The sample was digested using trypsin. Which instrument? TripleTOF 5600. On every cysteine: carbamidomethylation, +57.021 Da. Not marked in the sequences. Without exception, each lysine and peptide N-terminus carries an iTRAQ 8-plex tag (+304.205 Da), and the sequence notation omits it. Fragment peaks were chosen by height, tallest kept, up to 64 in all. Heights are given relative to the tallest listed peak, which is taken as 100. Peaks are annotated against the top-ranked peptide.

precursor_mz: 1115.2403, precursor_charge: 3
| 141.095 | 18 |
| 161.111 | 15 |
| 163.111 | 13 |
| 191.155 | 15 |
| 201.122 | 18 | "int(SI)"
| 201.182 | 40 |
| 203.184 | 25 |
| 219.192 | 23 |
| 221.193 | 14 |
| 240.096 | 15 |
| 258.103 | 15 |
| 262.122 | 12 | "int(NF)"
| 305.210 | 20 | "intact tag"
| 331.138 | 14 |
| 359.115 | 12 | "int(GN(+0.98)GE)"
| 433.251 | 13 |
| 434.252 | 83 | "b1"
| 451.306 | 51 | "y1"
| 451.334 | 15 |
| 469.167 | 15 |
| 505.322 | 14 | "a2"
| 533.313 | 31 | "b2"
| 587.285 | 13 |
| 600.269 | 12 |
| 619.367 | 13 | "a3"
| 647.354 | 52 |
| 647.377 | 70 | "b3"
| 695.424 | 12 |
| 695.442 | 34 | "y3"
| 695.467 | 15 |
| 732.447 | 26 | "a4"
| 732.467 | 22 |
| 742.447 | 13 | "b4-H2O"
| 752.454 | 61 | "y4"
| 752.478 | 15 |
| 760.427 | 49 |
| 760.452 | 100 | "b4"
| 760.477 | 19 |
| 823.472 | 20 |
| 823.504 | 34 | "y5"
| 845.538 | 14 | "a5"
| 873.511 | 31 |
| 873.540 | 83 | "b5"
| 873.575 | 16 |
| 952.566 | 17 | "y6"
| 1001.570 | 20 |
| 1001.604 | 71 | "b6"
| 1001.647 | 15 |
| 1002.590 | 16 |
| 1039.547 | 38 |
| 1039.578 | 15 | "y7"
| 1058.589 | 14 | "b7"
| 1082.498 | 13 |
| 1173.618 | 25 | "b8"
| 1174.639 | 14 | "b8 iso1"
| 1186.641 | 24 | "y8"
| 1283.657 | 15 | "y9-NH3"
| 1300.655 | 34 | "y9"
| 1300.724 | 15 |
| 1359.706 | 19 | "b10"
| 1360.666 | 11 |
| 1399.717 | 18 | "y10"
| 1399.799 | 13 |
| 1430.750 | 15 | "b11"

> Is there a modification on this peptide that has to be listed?
Yes. Modification list: deamidation on N8.

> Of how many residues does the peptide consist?
Peptide length = 26 residues.

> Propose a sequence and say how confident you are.
EVNLIQGN(+0.98)GEAGSIEQVNFSEAGPFK
Estimated confidence: 95%
Alternative assignments: none

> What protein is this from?
Bet v I/Major latex protein domain-containing protein (Ahy_A01g001024, A0A445ELV4), residues 41 to 66 (other genes whose proteins hold it: 1).